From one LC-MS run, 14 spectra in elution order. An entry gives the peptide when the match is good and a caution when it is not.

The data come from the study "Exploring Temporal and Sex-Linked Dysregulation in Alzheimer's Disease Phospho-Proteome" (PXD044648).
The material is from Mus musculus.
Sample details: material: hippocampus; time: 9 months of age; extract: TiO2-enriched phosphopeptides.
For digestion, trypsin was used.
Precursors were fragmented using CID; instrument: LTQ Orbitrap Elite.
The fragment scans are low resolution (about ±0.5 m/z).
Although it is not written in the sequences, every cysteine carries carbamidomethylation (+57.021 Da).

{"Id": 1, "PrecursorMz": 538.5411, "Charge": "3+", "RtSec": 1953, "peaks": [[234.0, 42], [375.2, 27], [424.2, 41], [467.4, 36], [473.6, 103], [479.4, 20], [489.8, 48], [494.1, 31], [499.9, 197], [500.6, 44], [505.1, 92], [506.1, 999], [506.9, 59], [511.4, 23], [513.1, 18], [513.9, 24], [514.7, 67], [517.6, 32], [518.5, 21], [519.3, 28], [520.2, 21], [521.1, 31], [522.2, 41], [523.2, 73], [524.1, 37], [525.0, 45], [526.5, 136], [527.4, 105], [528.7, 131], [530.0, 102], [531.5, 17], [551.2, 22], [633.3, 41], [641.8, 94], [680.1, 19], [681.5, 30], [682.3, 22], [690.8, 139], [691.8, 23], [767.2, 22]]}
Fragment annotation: y5 551.2, y7 767.2, b10^2 633.3, b11^2 690.8, b4-98 467.4, b11-98^2 641.8, parent-98^3 506.1
What it could be:
- RKS(ph)LS(ph)DSESDDSK: 60%
- RKS(ph)LSDS(ph)ESDDSK: 20%
- RKS(ph)LSDSES(ph)DDSK: 5%
- RKSLS(ph)DS(ph)ESDDSK: 5%
The doubt is over which residue is modified.

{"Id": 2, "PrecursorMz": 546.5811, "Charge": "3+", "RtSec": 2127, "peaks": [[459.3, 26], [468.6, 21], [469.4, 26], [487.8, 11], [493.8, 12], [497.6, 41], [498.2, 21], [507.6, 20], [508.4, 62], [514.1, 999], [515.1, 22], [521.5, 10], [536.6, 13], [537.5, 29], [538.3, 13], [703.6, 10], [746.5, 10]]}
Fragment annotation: y8^2 459.3, parent-98^3 514.1
What it could be:
- NRAPDS(ph)GAEVEREK: 60%

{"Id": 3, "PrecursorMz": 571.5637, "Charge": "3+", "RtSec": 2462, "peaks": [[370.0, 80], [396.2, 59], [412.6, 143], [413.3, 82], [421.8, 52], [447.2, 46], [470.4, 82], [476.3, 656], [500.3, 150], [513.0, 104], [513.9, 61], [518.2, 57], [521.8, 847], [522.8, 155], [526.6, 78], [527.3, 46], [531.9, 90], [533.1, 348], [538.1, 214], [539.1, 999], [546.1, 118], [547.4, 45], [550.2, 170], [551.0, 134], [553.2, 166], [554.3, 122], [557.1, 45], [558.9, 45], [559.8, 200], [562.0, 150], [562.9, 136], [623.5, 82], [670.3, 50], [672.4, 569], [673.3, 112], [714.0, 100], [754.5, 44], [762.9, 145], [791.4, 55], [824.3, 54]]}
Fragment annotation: y6 670.3, y8 824.3, y8^2 412.6, y12^2 672.4, y13^2 762.9, b3 370.0, y9-98^2 447.2, y13-98^2 714.0, y13-98^3 476.3, b7-98 791.4, b7-98^2 396.2, y14^3 or a5 538.1, y12-98^2 or y11^2 623.5, parent-98^3 539.1
What it could be:
- TST(ph)PVRS(ph)PGGSTM(ox)MK: 50%
- TST(ph)PVRS(ph)PGGSTMM(ox)K: 40%
The doubt is over which residue is modified.

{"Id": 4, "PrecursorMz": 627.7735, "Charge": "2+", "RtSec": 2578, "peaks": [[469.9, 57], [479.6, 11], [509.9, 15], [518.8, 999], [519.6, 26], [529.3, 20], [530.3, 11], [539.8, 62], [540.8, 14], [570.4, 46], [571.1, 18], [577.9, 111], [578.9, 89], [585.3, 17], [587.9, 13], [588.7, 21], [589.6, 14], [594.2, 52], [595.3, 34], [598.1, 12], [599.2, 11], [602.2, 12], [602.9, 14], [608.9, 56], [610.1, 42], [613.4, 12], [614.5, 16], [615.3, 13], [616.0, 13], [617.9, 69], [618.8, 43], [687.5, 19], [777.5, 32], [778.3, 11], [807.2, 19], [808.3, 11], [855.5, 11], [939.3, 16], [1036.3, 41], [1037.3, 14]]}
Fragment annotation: y10 1036.3, y10^2 518.8, y10-98^2 469.9, y10 M+1 1037.3
What it could be:
- FAPPAESGS(ph)PSK: 50%
- FAPPAES(ph)GSPSK: 20%
- FAPPAESGSPS(ph)K: 15%
The doubt is over which residue is modified.

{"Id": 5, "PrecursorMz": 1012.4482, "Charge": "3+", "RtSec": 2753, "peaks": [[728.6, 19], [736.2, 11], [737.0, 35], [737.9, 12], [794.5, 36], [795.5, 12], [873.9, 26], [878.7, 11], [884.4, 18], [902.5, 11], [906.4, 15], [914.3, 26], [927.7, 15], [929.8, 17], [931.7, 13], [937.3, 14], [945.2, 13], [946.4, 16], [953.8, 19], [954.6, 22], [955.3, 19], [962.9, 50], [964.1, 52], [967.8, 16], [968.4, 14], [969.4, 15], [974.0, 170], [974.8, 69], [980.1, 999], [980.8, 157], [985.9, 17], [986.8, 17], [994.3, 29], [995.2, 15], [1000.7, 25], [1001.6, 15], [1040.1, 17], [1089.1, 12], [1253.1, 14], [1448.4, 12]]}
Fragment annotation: y13^2 737.0, y18^2 994.3, y24^3 873.9, b17^2 954.6, b26^3 964.1, parent-98^3 980.1
What it could be:
- WTEGGGHS(ph)REGVDDQESLRPSNQQASK: 45%
- WT(ph)EGGGHSREGVDDQESLRPSNQQASK: 40%
The doubt is over which residue is modified.

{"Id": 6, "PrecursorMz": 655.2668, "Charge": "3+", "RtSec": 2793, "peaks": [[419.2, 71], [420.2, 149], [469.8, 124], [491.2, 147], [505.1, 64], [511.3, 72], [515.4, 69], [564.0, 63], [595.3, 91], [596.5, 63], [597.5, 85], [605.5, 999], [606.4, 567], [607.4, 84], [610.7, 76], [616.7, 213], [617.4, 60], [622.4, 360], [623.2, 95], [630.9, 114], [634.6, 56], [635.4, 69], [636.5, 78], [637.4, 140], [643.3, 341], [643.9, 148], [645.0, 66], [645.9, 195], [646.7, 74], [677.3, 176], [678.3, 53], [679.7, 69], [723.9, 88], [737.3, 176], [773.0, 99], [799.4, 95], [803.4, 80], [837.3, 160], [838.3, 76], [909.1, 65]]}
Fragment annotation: y4 420.2, y5 491.2, y7 677.3, y8 837.3, y8^2 419.2, y9^2 469.8, y15^2 799.4, b12^2 679.7, b13^2 737.3, b14^2 773.0, b10-98^2 515.4, b11-98^2 595.3, b12-98^2 630.9, b14-98^2 723.9, parent-98^3 622.4, y7 M+1 678.3, y8 M+1 838.3
What it could be:
- AKS(ph)PSSDSWTCADASTGR: 65%
- AKSPSSDS(ph)WTCADASTGR: 10%
- AKSPS(ph)SDSWTCADASTGR: 10%
- AKSPSS(ph)DSWTCADASTGR: 10%
The doubt is over which residue is modified.

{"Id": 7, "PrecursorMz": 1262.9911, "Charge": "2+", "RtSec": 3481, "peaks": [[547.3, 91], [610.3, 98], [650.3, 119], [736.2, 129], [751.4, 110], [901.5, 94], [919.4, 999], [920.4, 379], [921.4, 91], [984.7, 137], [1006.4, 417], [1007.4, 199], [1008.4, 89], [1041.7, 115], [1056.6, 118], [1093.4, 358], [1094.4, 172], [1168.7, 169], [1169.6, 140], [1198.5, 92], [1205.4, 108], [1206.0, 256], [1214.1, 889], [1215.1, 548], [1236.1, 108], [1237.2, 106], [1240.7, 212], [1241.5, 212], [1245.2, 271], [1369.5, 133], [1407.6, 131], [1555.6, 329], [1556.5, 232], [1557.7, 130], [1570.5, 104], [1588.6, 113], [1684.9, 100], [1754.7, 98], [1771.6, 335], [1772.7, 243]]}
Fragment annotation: y6 650.3, y7 751.4, y9 919.4, y10 1006.4, y11 1093.4, y11^2 547.3, y12 1240.7, y13 1369.5, y15 1555.6, y17 1771.6, y19^2 984.7, y22^2 1198.5, y17-17 1754.7, b6-18 736.2, b14-18 1588.6, parent-98^2 1214.1, y9 M+1 920.4, y10 M+1 1007.4, y11 M+1 1094.4, y15 M+1 1556.5, y17 M+1 1772.7
What it could be:
- ETCS(ph)PVSEGEEFSSPATNTCGAK: 90%
- ET(ph)CSPVSEGEEFSSPATNTCGAK: 10%
The doubt is over which residue is modified.

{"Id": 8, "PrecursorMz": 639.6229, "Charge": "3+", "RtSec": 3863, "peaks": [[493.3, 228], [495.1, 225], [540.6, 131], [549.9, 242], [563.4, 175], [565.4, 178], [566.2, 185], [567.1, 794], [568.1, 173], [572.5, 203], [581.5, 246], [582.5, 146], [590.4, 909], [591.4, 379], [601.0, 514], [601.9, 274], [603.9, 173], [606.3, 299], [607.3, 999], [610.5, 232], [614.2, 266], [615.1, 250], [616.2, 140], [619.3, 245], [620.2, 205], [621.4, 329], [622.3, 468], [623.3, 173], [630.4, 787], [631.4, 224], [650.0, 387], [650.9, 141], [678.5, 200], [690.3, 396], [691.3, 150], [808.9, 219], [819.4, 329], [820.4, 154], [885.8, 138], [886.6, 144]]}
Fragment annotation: y6 690.3, y7 819.4, y12^2 650.0, y13^2 678.5, b6 619.3, b10^2 493.3, b11^2 549.9, b12^2 614.2, b17^2 885.8, b12-98^2 565.4, parent-98^3 607.3, y6 M+1 691.3, y7 M+1 820.4
What it could be:
- ISS(ph)PPGPPGDLEDEEGLK: 70%
- IS(ph)SPPGPPGDLEDEEGLK: 20%
The doubt is over which residue is modified.

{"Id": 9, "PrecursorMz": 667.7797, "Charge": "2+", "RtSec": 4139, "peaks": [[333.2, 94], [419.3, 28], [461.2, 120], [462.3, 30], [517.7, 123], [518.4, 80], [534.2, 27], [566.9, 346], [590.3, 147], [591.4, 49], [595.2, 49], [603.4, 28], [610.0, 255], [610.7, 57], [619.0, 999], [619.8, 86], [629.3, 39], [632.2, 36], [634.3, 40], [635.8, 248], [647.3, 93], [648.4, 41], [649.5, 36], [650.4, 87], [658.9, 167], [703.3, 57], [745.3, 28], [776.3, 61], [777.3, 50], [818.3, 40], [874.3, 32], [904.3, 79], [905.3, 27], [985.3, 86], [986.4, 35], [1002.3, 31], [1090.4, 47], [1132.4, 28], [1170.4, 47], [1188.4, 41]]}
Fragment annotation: y3 333.2, y4 461.2, y5 590.3, y6 703.3, y7 818.3, y8 985.3, y9 1132.4, y9^2 566.9, b5 632.2, b6 745.3, b7 874.3, b8 1002.3, b10 1188.4, y9-98^2 517.7, b5-98 534.2, b6-98 647.3, b7-98 776.3, b8-98 904.3, b10-98 1090.4, b10-18 1170.4, parent-98^2 619.0, parent-18^2 658.9, y4 M+1 462.3, y5 M+1 591.4, b6-98 M+1 648.4, b8-98 M+1 905.3, y8 M+1 986.4
What it could be:
- SDFS(ph)DLEQSVK: 98%

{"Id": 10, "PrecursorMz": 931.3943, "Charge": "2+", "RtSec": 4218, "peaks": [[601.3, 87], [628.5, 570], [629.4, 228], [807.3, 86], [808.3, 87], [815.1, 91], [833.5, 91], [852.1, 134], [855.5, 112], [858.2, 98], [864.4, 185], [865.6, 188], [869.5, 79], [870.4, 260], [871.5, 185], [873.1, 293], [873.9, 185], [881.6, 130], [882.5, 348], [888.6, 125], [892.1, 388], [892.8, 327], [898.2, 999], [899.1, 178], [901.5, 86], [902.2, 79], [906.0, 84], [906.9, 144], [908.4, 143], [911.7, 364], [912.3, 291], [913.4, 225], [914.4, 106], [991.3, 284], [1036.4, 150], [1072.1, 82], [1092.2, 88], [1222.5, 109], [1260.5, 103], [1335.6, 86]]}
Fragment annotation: y10 1036.4, y12 1222.5, y13 1335.6, b7-18 808.3, parent-98^2 882.5
What it could be:
- S(ph)MEVLSVTDGGS(ph)PVPAR: 75%
- S(ph)MEVLSVT(ph)DGGSPVPAR: 10%
The doubt is over which residue is modified.

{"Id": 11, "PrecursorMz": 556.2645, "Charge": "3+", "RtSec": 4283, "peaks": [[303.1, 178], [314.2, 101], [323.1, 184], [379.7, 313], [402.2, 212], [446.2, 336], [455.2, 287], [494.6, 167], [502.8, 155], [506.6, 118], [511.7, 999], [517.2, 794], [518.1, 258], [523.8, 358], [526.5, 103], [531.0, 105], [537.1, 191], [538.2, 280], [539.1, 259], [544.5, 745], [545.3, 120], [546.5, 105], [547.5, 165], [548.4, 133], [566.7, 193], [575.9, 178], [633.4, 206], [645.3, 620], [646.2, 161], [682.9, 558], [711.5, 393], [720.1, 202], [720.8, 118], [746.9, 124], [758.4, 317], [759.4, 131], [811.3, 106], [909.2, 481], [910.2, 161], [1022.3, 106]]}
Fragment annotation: y2 303.1, y3 402.2, y4 517.2, y5 645.3, y5^2 323.1, y6 758.4, y6^2 379.7, y8^2 494.6, b8 909.2, b8^2 455.2, b9 1022.3, b9^2 511.7, b10^2 575.9, b11^2 633.4, b12^2 682.9, b13^2 746.9, b8-98 811.3, b8-18^2 446.2, b9-18^2 502.8, b10-18^2 566.7, parent-98^3 523.8, y4 M+1 518.1, y5 M+1 646.2, y6 M+1 759.4, b8 M+1 910.2
What it could be:
- NLGS(ph)INTELQDVQR: 98%

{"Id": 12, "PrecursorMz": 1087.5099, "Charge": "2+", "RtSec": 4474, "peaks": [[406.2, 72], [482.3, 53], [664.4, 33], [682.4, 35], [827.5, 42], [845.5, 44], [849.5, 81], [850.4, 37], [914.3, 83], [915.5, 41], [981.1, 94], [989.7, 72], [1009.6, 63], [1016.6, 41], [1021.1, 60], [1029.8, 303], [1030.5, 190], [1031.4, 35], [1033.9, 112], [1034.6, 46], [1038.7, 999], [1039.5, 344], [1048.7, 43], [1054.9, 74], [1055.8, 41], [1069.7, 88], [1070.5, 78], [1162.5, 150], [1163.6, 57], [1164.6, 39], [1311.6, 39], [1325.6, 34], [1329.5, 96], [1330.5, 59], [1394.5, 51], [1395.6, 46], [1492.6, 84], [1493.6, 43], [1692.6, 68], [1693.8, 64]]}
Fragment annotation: y3 406.2, y7 849.5, y10 1162.5, y11 1329.5, y12 1492.6, y14 1692.6, b5 482.3, b7 682.4, b8 845.5, b12 1325.6, y11-18 1311.6, y12-98 1394.5, b7-18 664.4, b8-18 827.5, b9-98 914.3, parent-98^2 1038.7, y7 M+1 850.4, b9-98 M+1 915.5, y10 M+1 1163.6, y11 M+1 1330.5, y12-98 M+1 1395.6, y12 M+1 1493.6
What it could be:
- LPTAVSLYS(ph)PTDEQSVMQK: 90%

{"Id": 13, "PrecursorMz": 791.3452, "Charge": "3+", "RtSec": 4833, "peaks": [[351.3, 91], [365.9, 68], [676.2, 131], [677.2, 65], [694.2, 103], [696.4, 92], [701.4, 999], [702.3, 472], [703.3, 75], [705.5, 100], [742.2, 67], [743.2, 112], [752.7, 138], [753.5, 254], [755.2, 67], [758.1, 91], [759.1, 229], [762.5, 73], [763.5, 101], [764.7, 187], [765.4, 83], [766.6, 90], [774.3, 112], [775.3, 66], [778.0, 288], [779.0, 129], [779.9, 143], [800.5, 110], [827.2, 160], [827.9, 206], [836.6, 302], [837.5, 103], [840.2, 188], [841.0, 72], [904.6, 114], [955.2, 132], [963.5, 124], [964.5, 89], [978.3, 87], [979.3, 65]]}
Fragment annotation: y6 701.4, y6^2 351.3, y7 800.5, y8 963.5, y15^2 840.2, y16^2 904.6, y17^2 955.2, b6 694.2, b13^2 705.5, b15^2 836.6, b6-18 676.2, b13-18^2 696.4, b14-18^2 778.0, parent-98^3 759.1, y6 M+1 702.3, y8 M+1 964.5
What it could be:
- (pyro)-QNS(ph)ATESADSIEIYVPEAQTR: 75%
- (pyro)-QNSAT(ph)ESADSIEIYVPEAQTR: 10%
The doubt is over which residue is modified.

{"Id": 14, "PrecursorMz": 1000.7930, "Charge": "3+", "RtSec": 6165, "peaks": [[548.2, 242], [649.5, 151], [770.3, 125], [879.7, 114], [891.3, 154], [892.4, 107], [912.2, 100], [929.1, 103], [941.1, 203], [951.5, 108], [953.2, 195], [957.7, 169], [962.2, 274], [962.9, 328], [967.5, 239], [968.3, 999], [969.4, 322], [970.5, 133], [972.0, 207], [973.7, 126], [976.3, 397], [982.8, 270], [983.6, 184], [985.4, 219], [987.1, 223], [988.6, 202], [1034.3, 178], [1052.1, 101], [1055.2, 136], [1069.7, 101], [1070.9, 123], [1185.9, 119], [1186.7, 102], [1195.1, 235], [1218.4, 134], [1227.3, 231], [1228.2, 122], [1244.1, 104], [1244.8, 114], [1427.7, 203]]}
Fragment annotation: y5 548.2, y8 891.3, y9 962.2, y14^2 770.3, y23^2 1195.1, b18^2 962.9, b23^2 1227.3, b27^2 1427.7, b9-18 976.3, b10-98 967.5, b21-98^2 1070.9, parent-98^3 968.3, y8 M+1 892.4
What it could be:
- DSELS(ph)PPTSAPSLVSFDDLAELTGQDTK: 60%
- DS(ph)ELSPPTSAPSLVSFDDLAELTGQDTK: 15%
- DSELSPPTS(ph)APSLVSFDDLAELTGQDTK: 5%
The doubt is over which residue is modified.